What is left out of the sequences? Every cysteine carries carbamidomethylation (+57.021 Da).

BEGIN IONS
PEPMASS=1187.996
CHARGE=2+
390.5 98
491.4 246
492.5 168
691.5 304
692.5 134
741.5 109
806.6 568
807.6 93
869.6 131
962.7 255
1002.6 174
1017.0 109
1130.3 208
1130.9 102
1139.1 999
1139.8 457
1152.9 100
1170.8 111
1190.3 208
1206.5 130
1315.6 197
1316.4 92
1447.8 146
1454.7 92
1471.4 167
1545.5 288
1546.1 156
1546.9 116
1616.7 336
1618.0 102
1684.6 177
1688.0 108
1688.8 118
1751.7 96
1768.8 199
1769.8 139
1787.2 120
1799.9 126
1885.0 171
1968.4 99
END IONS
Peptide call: none found

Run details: Derived from Arabidopsis thaliana. Recorded for this sample: strain: Columbia-0; genotype: wild type; time: 10 d growth, 5 min treatment; medium: modified Murashige and Skoog liquid medium with 1% sucrose; extract: soluble fraction, phosphopeptides enriched by TiO2; fraction: SCX fraction 5. Acquisition was done on LTQ Orbitrap. Fragment m/z values are accurate only to about 0.5.